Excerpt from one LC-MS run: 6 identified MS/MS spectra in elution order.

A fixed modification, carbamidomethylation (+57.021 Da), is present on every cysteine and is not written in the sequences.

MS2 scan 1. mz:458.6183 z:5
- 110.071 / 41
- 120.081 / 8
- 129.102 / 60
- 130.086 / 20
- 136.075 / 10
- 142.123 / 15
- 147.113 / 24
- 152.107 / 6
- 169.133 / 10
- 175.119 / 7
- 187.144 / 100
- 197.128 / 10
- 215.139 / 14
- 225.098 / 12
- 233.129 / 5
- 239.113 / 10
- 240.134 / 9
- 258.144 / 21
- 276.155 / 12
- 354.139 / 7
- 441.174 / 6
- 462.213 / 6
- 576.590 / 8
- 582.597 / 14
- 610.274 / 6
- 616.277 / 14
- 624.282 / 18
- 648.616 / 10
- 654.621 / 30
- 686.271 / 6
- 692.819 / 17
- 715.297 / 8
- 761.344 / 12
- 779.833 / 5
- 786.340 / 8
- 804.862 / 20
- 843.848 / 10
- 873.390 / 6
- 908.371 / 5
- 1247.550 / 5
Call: LTIDTHSHHWERDQQEEK, 0.99
Mass error: -0.8 ppm
Residues the ladder does not order: L1-T2, W10-E16
Peak identities: 110.071 (immonium H), 129.102 (y1-H2O), 130.086 (y1-NH3), 147.113 (y1), 187.144 (a2), 197.128 (b2-H2O), 215.139 (b2), 225.098 (int. HS), 239.113 (int. TH), 258.144 (y2-H2O), 276.155 (y2), 354.139 (int. DTH), 441.174 (int. DTHS), 462.213 (y10+++), 582.597 (y13+++), 616.277 (y14+++), 624.282 (y9++), 654.621 (y15+++), 692.819 (y10++), 761.344 (y11++), 804.862 (y12++), 873.390 (y13++)

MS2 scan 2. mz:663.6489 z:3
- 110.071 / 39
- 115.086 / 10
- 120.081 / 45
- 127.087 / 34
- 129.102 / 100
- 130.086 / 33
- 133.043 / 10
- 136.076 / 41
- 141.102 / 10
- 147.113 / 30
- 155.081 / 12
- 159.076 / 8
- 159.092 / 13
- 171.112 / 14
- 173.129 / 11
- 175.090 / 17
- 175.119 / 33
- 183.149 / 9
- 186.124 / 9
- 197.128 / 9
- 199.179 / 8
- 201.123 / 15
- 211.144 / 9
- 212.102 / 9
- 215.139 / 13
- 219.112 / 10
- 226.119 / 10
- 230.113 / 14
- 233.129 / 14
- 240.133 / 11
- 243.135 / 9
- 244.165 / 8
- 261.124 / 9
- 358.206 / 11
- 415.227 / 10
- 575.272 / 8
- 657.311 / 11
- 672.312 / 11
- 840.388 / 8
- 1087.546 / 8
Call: AMSDLELRQCLPCGPGGK, 0.90
Mass error: -1.5 ppm
Residues the ladder does not order: A1-L11, P15-G17
Peak identities: 129.102 (y1-H2O), 130.086 (y1-NH3), 133.043 (immonium C(cam)), 147.113 (y1), 175.090 (a2), 186.124 (y2-H2O), 358.206 (y4), 415.227 (y5), 575.272 (y6), 672.312 (y7)

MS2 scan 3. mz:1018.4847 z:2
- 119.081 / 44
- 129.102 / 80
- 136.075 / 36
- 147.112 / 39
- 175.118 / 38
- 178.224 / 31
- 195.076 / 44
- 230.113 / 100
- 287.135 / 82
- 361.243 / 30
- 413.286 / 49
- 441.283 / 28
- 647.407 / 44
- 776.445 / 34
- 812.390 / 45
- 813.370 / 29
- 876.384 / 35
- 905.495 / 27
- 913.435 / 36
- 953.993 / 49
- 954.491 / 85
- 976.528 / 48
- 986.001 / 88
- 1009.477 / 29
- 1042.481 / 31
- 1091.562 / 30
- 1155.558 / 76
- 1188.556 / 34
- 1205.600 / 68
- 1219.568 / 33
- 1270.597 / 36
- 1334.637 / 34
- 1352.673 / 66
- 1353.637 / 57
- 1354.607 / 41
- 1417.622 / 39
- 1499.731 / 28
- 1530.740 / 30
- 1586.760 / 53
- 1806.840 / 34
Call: TQGYSFFNDAEESKATIK, 0.99
Mass error: +0.7 ppm
Residues the ladder does not order: T1-Q2, S13-A15, T16-I17
Peak identities: 129.102 (y1-H2O), 136.075 (immonium Y), 147.112 (y1), 230.113 (b2), 287.135 (b3), 361.243 (y3), 647.407 (y6), 776.445 (y7), 813.370 (b7-H2O), 905.495 (y8), 976.528 (y9), 1009.477 (p-H2O++), 1091.562 (y10), 1188.556 (y11-NH3), 1205.600 (y11), 1334.637 (y12-H2O), 1352.673 (y12), 1499.731 (y13), 1586.760 (y14), 1806.840 (y16)

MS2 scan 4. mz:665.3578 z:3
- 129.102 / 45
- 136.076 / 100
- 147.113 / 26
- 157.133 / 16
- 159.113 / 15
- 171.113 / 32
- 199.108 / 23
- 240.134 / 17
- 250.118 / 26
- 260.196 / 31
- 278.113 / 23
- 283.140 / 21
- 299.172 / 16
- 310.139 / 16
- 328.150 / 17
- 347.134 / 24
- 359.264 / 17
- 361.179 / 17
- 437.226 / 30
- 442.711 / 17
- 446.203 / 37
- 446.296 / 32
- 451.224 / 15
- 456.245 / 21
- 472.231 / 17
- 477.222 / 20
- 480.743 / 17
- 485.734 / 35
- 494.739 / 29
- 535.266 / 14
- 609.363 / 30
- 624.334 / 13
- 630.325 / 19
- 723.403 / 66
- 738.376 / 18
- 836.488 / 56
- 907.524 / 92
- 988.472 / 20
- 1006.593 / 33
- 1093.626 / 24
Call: PTEKPANYSVALNYSVIK, 0.99
Mass error: -0.2 ppm
Residues the ladder does not order: P1-T2, P5-A6
Peak identities: 129.102 (y1-H2O), 136.076 (immonium Y), 147.113 (y1), 171.113 (a2), 199.108 (b2), 250.118 (int. NY-CO), 260.196 (y2), 278.113 (int. NY), 283.140 (int. PAN), 299.172 (int. ALN), 310.139 (b3-H2O), 328.150 (b3), 359.264 (y3), 361.179 (b7-NH3++), 442.711 (b8-NH3++), 446.203 (int. PANY), 446.296 (y4), 451.224 (b8++), 456.245 (b4), 485.734 (b9-H2O++), 494.739 (b9++), 535.266 (b10-H2O++), 609.363 (y5), 624.334 (b6), 723.403 (y6), 738.376 (b7), 836.488 (y7), 907.524 (y8), 988.472 (b9), 1006.593 (y9), 1093.626 (y10)

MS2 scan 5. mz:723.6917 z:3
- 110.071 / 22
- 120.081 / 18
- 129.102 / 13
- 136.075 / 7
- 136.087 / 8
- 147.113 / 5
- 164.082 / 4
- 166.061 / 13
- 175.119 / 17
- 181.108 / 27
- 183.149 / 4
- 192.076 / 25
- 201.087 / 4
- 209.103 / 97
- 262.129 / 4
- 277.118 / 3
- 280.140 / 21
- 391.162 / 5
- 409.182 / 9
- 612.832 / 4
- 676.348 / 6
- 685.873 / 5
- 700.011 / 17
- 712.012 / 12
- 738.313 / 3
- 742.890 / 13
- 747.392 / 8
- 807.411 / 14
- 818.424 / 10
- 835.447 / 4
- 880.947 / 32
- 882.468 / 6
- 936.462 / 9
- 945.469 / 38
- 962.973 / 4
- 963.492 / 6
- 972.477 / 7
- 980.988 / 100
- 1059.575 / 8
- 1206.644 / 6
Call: AHAEFENFFLQAAAQYRR, 0.90
Mass error: -0.9 ppm
Residues the ladder does not order: F8-Q11, A12-R17
Peak identities: 110.071 (immonium H), 120.081 (immonium F), 136.075 (immonium Y), 175.119 (y1), 181.108 (a2), 201.087 (int. AE), 209.103 (b2), 262.129 (b3-H2O), 277.118 (int. EF), 280.140 (b3), 391.162 (b7-H2O++), 409.182 (b4), 676.348 (y5-NH3), 685.873 (y11++), 700.011 (y17+++), 742.890 (y12++), 747.392 (y6-NH3), 807.411 (y13++), 818.424 (y7-NH3), 835.447 (y7), 880.947 (y14++), 936.462 (y15-H2O++), 945.469 (y15++), 972.477 (y16-NH3++), 980.988 (y16++), 1059.575 (y9-NH3), 1206.644 (y10-NH3)

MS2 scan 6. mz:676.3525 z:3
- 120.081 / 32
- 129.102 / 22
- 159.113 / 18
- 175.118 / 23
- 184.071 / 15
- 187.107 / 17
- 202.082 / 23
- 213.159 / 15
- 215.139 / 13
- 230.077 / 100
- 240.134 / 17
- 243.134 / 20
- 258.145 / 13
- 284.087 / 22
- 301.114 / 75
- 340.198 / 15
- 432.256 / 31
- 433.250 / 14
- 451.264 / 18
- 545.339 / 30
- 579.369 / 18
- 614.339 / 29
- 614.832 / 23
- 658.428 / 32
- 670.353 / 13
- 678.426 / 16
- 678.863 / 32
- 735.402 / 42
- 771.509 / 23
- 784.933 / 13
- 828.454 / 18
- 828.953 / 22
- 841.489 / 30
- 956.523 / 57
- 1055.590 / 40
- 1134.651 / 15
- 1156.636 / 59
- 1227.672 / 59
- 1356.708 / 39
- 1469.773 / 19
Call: NDAASVLEATVDYVKYIR, 0.99
Mass error: -0.7 ppm
Residues the ladder does not order: N1-D2, Y16-I17
Peak identities: 159.113 (int. SV-CO), 175.118 (y1), 187.107 (int. SV), 202.082 (a2), 213.159 (int. VL), 215.139 (int. LE-CO), 230.077 (b2), 240.134 (int. ASV-H2O), 243.134 (int. LE), 258.145 (int. ASV), 284.087 (b3-NH3), 301.114 (b3), 451.264 (y3), 579.369 (y4), 614.339 (y10++), 670.353 (p-H2O+++), 678.426 (y5), 678.863 (y11++), 735.402 (y12++), 784.933 (y13++), 828.454 (y14++), 828.953 (y14++ isotope), 841.489 (y6), 956.523 (y7), 1055.590 (y8), 1156.636 (y9), 1227.672 (y10), 1356.708 (y11), 1469.773 (y12)

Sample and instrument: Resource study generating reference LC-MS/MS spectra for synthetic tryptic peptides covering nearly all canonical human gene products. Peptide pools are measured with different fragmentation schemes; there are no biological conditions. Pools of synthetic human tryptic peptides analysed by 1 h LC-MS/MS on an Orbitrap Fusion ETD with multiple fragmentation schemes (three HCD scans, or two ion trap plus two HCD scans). Sample details: run type: standard. Fragmentation was carried out by HCD. Origin: chemical peptide synthesis.